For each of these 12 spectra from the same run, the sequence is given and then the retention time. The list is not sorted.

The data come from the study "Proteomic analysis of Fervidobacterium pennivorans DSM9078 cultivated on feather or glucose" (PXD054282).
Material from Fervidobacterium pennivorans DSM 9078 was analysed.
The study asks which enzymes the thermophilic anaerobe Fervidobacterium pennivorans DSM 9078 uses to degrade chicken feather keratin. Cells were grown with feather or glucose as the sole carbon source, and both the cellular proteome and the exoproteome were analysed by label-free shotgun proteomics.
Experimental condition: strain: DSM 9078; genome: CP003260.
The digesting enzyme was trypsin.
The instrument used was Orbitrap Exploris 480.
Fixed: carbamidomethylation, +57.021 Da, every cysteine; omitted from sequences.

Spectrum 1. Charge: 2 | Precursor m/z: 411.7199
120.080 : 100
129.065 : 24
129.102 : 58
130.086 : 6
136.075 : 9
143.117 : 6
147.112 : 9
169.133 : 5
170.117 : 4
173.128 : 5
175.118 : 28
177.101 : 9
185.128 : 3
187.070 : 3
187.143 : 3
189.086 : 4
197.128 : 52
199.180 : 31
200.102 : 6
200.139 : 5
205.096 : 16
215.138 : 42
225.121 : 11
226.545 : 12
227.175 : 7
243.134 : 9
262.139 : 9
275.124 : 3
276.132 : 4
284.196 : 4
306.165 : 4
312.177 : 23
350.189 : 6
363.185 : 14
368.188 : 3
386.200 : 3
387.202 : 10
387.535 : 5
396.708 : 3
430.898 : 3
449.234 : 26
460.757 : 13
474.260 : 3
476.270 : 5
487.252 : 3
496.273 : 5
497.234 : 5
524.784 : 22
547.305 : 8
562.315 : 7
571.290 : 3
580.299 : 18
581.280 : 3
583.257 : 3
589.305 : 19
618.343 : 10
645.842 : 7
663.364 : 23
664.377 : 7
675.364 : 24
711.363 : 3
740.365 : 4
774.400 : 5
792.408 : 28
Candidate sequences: {"FGAALTDK": "almost certain, 99%"}
Marked peaks: 147.11 -> y1, 262.14 -> y2, 363.19 -> y3, 476.27 -> y4, 547.31 -> y5, 618.34 -> y6, 675.36 -> y7, 205.10 -> b2, 276.13 -> b3, 129.10 -> y1-18, 130.09 -> y1-17, 177.10 -> a2, 200.10 -> int(GAA), 120.08 -> immonium F
RT: 30.1 min

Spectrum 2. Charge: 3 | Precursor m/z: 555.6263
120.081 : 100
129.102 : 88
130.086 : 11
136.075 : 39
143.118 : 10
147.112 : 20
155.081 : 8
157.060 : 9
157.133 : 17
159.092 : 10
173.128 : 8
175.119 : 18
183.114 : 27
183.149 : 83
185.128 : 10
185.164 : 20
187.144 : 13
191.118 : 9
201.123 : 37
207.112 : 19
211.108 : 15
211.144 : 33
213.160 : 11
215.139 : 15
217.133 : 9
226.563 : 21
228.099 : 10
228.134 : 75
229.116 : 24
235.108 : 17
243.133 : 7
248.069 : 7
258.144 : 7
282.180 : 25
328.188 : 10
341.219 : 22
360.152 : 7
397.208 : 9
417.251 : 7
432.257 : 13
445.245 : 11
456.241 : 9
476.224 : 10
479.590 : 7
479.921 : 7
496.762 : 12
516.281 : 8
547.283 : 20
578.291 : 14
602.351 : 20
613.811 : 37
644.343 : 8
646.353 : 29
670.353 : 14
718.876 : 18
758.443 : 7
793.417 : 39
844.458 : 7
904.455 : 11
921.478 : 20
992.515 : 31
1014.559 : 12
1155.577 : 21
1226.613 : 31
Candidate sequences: {"LDPIAYAQFVDREK": "almost certain, 99%"}
Marked peaks: 147.11 -> y1, 432.26 -> y3, 547.28 -> y4, 646.35 -> y5, 793.42 -> y6, 397.21 -> y6^2+, 921.48 -> y7, 992.52 -> y8, 496.76 -> y8^2+, 1155.58 -> y9, 578.29 -> y9^2+, 1226.61 -> y10, 613.81 -> y10^2+, 670.35 -> y11^2+, 718.88 -> y12^2+, 479.59 -> y12^3+, 229.12 -> b2, 129.10 -> y1-18, 130.09 -> y1-17, 258.14 -> y2-18, 904.46 -> y7-17, 211.11 -> b2-18, 201.12 -> a2, 157.13 -> int(IA-28), 183.15 -> int(PI-28), 185.13 -> int(IA), 207.11 -> int(AY-28), 211.14 -> int(PI), 235.11 -> int(AY), 282.18 -> int(PIA), 445.25 -> int(PIAY), 516.28 -> int(PIAYA), 644.34 -> int(PIAYAQ), 120.08 -> immonium F, 136.08 -> immonium Y, 479.92 -> y12^3+ isotope
RT: 71.2 min

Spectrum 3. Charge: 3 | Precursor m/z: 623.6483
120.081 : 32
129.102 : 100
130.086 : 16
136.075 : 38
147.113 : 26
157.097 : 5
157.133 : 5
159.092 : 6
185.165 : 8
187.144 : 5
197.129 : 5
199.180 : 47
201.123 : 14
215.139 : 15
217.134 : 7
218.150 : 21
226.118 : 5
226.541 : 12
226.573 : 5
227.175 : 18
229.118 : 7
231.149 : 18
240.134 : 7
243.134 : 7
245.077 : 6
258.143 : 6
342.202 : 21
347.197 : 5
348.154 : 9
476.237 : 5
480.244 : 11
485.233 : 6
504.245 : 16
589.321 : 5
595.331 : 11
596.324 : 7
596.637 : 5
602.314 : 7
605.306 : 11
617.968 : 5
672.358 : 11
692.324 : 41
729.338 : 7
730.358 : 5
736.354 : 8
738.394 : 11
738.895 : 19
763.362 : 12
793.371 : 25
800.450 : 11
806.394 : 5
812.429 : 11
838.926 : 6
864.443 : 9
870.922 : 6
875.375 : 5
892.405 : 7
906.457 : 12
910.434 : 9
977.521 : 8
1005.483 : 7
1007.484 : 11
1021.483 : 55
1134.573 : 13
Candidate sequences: {"KEDLENYLKM[Oxidation]LEEAK": "almost certain, 99%"}
Marked peaks: 147.11 -> y1, 218.15 -> y2, 347.20 -> y3, 476.24 -> y4, 589.32 -> y5, 736.35 -> y6, 864.44 -> y7, 977.52 -> y8, 806.39 -> y13^2+, 870.92 -> y14^2+, 258.14 -> b2, 729.34 -> b6, 892.41 -> b7, 1005.48 -> b8, 129.10 -> y1-18, 130.09 -> y1-17, 201.12 -> y2-17, 672.36 -> y6-64, 800.45 -> y7-64, 838.93 -> y14-64^2+, 240.13 -> b2-18, 875.38 -> b7-17, 602.31 -> parent-64^3+, 617.97 -> parent-17^3+, 136.08 -> immonium Y
Probable second peptide in the scan: ILDITPDGFEK, 2+, precursor 624.33. Ions: 227.18 -> b2, 342.20 -> b3, 480.24 -> y4, 692.32 -> y6, 793.37 -> y7, 906.46 -> y8, 1021.48 -> y9, 1134.57 -> y10
RT: 71.5 min

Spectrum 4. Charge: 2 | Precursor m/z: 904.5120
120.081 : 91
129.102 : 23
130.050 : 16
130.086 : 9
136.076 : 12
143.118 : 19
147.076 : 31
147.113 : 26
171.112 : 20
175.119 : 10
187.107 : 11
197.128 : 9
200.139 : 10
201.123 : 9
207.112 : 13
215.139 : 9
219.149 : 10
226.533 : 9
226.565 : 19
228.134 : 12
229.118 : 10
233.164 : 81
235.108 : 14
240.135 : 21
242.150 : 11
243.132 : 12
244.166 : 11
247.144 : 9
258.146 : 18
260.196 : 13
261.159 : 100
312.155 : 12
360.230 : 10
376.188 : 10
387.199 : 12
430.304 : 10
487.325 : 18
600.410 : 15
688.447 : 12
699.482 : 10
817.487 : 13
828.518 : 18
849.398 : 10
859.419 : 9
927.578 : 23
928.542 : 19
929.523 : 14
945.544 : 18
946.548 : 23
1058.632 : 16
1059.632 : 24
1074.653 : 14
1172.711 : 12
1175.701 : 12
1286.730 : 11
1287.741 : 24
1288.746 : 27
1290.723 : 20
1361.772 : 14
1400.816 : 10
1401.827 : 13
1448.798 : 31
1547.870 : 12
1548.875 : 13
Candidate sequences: {"LFVSADTFVEVINLIK": "almost certain, 99%"}
Marked peaks: 147.11 -> y1, 260.20 -> y2, 487.33 -> y4, 600.41 -> y5, 699.48 -> y6, 828.52 -> y7, 927.58 -> y8, 1074.65 -> y9, 1175.70 -> y10, 1290.72 -> y11, 1361.77 -> y12, 1448.80 -> y13, 1547.87 -> y14, 261.16 -> b2, 360.23 -> b3, 129.10 -> y1-18, 130.09 -> y1-17, 233.16 -> a2, 187.11 -> int(VS), 200.14 -> int(IN-28), 201.12 -> int(VE-28), 219.15 -> int(FV-28), 228.13 -> int(IN), 229.12 -> int(VE), 240.14 -> int(VSA-18), 247.14 -> int(FV), 258.15 -> int(VSA), 376.19 -> int(FVE), 120.08 -> immonium F, 1548.88 -> y14 isotope
RT: 99.6 min

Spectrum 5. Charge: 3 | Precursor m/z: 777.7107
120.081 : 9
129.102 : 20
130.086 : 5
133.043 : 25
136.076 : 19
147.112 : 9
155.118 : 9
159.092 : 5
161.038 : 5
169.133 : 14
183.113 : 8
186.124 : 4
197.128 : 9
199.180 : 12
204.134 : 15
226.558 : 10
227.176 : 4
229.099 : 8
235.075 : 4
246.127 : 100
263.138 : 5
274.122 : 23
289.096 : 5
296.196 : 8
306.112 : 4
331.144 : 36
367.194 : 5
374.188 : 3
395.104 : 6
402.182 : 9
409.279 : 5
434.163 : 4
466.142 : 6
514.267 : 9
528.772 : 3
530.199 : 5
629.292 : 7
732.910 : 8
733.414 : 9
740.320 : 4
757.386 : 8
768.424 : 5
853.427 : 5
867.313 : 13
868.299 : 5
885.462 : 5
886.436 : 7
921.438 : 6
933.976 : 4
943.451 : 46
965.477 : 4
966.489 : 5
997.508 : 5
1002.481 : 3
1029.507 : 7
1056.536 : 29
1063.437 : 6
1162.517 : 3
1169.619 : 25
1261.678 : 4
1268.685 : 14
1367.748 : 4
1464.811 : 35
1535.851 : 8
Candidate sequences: {"CLGACSM[Oxidation]APVVLIGEKDFYGK": "almost certain, 99%"}
Marked peaks: 147.11 -> y1, 204.13 -> y2, 367.19 -> y3, 514.27 -> y4, 629.29 -> y5, 757.39 -> y6, 886.44 -> y7, 943.45 -> y8, 1056.54 -> y9, 528.77 -> y9^2+, 1169.62 -> y10, 1268.69 -> y11, 1367.75 -> y12, 1464.81 -> y13, 732.91 -> y13^2+, 1535.85 -> y14, 768.42 -> y14^2+, 885.46 -> y16^2+, 965.48 -> y17^2+, 1029.51 -> y19^2+, 274.12 -> b2, 331.14 -> b3, 402.18 -> b4, 867.31 -> b8, 1063.44 -> b10, 1162.52 -> b11, 129.10 -> y1-18, 130.09 -> y1-17, 186.12 -> y2-18, 997.51 -> y19-64^2+, 133.04 -> a1, 246.13 -> a2, 374.19 -> a4, 169.13 -> int(PV-28), 197.13 -> int(PV), 199.18 -> int(LI-28), 227.18 -> int(LI), 235.08 -> int(SM[Oxidation]), 289.10 -> int(GAC), 296.20 -> int(PVV), 306.11 -> int(SM[Oxidation]A), 395.10 -> int(CSM[Oxidation]), 409.28 -> int(PVVL), 466.14 -> int(ACSM[Oxidation]), 120.08 -> immonium F, 136.08 -> immonium Y, 733.41 -> y13^2+ isotope
RT: 73.4 min

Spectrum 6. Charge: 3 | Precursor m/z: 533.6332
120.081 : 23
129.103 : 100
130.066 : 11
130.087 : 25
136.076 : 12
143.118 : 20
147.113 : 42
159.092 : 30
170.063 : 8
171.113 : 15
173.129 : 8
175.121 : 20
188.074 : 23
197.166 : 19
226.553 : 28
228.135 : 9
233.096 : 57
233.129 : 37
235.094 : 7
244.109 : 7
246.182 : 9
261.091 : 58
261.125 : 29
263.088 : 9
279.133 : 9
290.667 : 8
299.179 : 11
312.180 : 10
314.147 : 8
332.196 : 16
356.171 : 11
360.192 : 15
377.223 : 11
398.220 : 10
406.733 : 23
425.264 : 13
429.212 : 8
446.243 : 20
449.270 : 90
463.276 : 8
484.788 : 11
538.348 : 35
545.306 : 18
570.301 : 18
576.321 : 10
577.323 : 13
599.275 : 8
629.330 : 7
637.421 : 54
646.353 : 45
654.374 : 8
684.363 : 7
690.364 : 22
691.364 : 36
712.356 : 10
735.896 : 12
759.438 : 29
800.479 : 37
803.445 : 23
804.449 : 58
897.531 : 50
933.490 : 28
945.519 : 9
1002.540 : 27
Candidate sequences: {"KIFAHGWLTVNGQK": "almost certain, 99%"}
Marked peaks: 147.11 -> y1, 332.20 -> y3, 446.24 -> y4, 545.31 -> y5, 646.35 -> y6, 759.44 -> y7, 945.52 -> y8, 1002.54 -> y9, 570.30 -> y10^2+, 735.90 -> y13^2+, 299.18 -> b5^2+, 654.37 -> b6, 129.10 -> y1-18, 130.09 -> y1-17, 429.21 -> y4-17, 629.33 -> y6-17, 290.67 -> b5-17^2+, 356.17 -> int(FAH), 120.08 -> immonium F, 159.09 -> immonium W
Probable second peptide in the scan: MEINAQMVK, 2+, precursor 532.27. Ions: 246.18 -> y2, 261.09 -> b2, 377.22 -> y3, 576.32 -> y5, 690.36 -> y6, 803.45 -> y7
RT: 43.2 min

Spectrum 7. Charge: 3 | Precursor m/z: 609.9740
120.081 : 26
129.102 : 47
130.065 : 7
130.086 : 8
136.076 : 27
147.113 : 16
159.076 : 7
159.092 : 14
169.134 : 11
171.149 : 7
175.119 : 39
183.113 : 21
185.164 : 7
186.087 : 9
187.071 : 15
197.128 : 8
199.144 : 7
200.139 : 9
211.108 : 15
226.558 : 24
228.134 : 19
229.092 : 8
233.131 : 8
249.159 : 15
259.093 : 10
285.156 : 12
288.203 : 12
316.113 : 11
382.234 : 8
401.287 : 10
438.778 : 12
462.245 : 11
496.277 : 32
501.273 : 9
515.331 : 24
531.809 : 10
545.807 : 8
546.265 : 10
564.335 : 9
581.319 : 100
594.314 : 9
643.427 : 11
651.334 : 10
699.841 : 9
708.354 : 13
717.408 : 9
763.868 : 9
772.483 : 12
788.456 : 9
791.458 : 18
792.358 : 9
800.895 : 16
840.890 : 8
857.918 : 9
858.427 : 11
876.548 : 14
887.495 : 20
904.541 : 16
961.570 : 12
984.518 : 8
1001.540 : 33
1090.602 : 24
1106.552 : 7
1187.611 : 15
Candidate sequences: {"LNGQNNWNDEKNLIR": "almost certain, 99%"}
Marked peaks: 175.12 -> y1, 288.20 -> y2, 401.29 -> y3, 515.33 -> y4, 643.43 -> y5, 887.50 -> y7, 1001.54 -> y8, 501.27 -> y8^2+, 1187.61 -> y9, 594.31 -> y9^2+, 651.33 -> y10^2+, 708.35 -> y11^2+, 800.90 -> y13^2+, 857.92 -> y14^2+, 228.13 -> b2, 285.16 -> b3, 984.52 -> y8-17, 699.84 -> y11-17^2+, 763.87 -> y12-17^2+, 211.11 -> b2-17, 200.14 -> a2, 159.09 -> immonium W, 858.43 -> y14^2+ isotope
RT: 42.9 min

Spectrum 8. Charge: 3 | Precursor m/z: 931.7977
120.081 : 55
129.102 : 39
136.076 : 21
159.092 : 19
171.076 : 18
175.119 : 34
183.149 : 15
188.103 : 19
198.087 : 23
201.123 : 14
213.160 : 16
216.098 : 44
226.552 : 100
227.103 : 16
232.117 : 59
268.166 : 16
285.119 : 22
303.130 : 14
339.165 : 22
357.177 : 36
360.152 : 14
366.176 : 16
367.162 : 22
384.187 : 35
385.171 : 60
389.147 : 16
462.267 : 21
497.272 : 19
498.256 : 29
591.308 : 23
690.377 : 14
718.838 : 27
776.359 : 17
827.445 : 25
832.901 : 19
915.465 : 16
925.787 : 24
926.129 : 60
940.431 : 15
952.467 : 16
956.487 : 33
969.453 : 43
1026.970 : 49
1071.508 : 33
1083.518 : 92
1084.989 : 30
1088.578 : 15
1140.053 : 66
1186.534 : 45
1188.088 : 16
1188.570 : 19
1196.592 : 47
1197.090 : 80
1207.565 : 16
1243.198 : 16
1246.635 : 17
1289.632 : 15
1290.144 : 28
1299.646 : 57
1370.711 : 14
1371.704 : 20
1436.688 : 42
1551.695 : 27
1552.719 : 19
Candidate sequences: {"QSSVLILDCLLDHLDDEHVESVTR": "almost certain, 99%"}
Marked peaks: 175.12 -> y1, 462.27 -> y4, 591.31 -> y5, 690.38 -> y6, 827.45 -> y7, 956.49 -> y8, 1071.51 -> y9, 1186.53 -> y10, 1436.69 -> y12, 718.84 -> y12^2+, 1551.70 -> y13, 776.36 -> y13^2+, 832.90 -> y14^2+, 969.45 -> y16^2+, 1026.97 -> y17^2+, 1083.52 -> y18^2+, 1140.05 -> y19^2+, 1196.59 -> y20^2+, 1289.63 -> y22^2+, 216.10 -> b2, 303.13 -> b3, 1188.09 -> y20-17^2+, 198.09 -> b2-18, 285.12 -> b3-18, 384.19 -> b4-18, 385.17 -> b4-17, 497.27 -> b5-18, 498.26 -> b5-17, 188.10 -> a2, 925.79 -> parent-18^3+, 926.13 -> parent-17^3+, 201.12 -> int(VT), 213.16 -> int(VL), 366.18 -> int(LDH), 389.15 -> int(LDC), 1197.09 -> y20^2+ isotope, 1290.14 -> y22^2+ isotope
RT: 97.5 min

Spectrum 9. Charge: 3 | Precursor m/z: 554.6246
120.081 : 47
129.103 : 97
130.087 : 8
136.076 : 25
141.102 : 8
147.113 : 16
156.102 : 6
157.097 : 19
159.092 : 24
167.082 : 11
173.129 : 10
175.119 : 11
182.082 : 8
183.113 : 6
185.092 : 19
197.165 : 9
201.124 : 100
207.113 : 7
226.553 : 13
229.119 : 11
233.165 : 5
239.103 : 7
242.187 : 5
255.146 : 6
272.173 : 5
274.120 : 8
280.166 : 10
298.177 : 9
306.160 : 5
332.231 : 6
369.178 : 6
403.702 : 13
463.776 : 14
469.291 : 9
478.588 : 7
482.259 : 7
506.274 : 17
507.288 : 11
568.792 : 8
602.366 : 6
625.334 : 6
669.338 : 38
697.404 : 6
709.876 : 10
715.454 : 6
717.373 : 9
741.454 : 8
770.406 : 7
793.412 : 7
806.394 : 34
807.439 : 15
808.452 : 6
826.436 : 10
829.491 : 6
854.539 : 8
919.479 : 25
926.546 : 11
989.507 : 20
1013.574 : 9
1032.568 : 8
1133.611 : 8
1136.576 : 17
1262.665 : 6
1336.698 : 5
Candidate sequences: {"DIPSLFYEDIHGKK": "almost certain, 99%"}
Marked peaks: 147.11 -> y1, 332.23 -> y3, 469.29 -> y4, 697.40 -> y6, 826.44 -> y7, 989.51 -> y8, 1136.58 -> y9, 568.79 -> y9^2+, 625.33 -> y10^2+, 1336.70 -> y11, 717.37 -> y12^2+, 478.59 -> y12^3+, 229.12 -> b2, 129.10 -> y1-18, 130.09 -> y1-17, 201.12 -> a2, 298.18 -> a3, 120.08 -> immonium F, 136.08 -> immonium Y
Probable second peptide in the scan: KLGVETIIHYSFPR, 3+, precursor 553.98. Ions: 175.12 -> y1, 242.19 -> b2, 272.17 -> y2, 506.27 -> y4, 669.34 -> y5, 741.45 -> b7, 806.39 -> y6, 854.54 -> b8, 919.48 -> y7, 1032.57 -> y8, 1133.61 -> y9
RT: 65.6 min

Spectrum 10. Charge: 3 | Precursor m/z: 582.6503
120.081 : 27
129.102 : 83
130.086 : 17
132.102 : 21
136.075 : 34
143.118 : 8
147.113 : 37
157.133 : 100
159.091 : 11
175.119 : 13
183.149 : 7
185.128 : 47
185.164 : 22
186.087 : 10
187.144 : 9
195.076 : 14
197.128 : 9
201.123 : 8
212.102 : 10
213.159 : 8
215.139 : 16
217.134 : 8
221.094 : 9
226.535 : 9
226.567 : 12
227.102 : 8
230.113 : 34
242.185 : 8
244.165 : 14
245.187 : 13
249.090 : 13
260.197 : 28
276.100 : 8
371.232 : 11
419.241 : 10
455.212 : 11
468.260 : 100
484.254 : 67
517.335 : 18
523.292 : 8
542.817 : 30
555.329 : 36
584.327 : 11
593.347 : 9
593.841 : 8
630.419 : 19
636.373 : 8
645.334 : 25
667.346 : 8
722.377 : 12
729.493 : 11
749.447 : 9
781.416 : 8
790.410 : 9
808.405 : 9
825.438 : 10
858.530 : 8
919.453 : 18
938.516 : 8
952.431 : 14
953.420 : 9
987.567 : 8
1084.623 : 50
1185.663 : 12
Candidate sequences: {"ALTQM[Oxidation]TPEEVIKEIK": "almost certain, 99%"}
Marked peaks: 147.11 -> y1, 260.20 -> y2, 517.34 -> y4, 630.42 -> y5, 729.49 -> y6, 858.53 -> y7, 987.57 -> y8, 1084.62 -> y9, 542.82 -> y9^2+, 1185.66 -> y10, 593.35 -> y10^2+, 781.42 -> y13^2+, 185.13 -> b2, 129.10 -> y1-18, 130.09 -> y1-17, 242.19 -> y2-18, 371.23 -> y3-18, 722.38 -> y12-17^2+, 157.13 -> a2, 455.21 -> int(PEEV)
RT: 62.3 min

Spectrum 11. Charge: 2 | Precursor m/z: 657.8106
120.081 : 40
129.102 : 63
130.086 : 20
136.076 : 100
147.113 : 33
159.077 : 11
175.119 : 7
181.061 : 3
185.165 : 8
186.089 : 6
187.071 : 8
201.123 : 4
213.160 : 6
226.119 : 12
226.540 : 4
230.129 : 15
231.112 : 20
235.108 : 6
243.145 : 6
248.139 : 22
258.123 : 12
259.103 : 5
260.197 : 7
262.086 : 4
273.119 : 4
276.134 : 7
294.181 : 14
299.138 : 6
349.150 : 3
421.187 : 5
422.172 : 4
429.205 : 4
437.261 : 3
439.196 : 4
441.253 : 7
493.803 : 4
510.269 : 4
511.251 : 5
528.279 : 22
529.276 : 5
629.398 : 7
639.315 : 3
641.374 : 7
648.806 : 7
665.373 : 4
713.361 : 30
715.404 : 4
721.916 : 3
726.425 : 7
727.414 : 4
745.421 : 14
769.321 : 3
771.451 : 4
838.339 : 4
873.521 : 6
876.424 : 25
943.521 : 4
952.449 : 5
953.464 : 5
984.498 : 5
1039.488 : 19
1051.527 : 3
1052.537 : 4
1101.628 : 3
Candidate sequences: {"QFYYGQSFFK": "almost certain, 99%"}
Marked peaks: 147.11 -> y1, 294.18 -> y2, 441.25 -> y3, 528.28 -> y4, 713.36 -> y6, 876.42 -> y7, 1039.49 -> y8, 276.13 -> b2, 439.20 -> b3, 129.10 -> y1-18, 130.09 -> y1-17, 510.27 -> y4-18, 511.25 -> y4-17, 639.32 -> y5-17, 258.12 -> b2-18, 421.19 -> b3-18, 422.17 -> b3-17, 248.14 -> a2, 648.81 -> parent-18^2+, 186.09 -> int(GQ), 235.11 -> int(SF), 273.12 -> int(GQS), 349.15 -> int(YGQ), 120.08 -> immonium F, 136.08 -> immonium Y
RT: 73.7 min

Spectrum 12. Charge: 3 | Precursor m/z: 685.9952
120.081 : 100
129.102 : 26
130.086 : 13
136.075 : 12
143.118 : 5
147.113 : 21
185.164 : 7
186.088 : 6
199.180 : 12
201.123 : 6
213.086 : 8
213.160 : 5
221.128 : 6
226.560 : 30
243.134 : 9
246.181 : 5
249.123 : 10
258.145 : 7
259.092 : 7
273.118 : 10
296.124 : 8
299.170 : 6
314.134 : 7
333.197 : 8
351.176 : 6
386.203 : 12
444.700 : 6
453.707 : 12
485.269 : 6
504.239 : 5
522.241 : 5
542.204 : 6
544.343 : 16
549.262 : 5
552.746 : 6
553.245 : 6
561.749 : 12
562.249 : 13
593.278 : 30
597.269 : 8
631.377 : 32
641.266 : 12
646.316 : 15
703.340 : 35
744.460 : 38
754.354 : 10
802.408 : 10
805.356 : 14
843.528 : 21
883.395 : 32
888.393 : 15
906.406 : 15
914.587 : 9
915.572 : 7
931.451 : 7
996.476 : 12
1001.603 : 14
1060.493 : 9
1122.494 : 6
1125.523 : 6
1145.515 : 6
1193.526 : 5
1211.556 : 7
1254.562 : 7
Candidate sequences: {"SMGHEVLEIEEVGPSEWK": "almost certain, 99%"}
Marked peaks: 147.11 -> y1, 549.26 -> y4, 646.32 -> y5, 703.34 -> y6, 802.41 -> y7, 931.45 -> y8, 1060.49 -> y9, 542.20 -> b5, 641.27 -> b6, 754.35 -> b7, 883.40 -> b8, 996.48 -> b9, 1125.52 -> b10, 1254.56 -> b11, 129.10 -> y1-18, 130.09 -> y1-17, 522.24 -> y9-17^2+, 296.12 -> int(PSE-18), 314.13 -> int(PSE)
Probable second peptide in the scan: NVHGNAPDTFSAVLSGQLVK, 3+, precursor 685.36. Ions: 246.18 -> y2, 351.18 -> b3, 544.34 -> y5, 593.28 -> b6, 631.38 -> y6, 744.46 -> y7, 805.36 -> b8, 843.53 -> y8, 906.41 -> b9, 1001.60 -> y10
RT: 72.2 min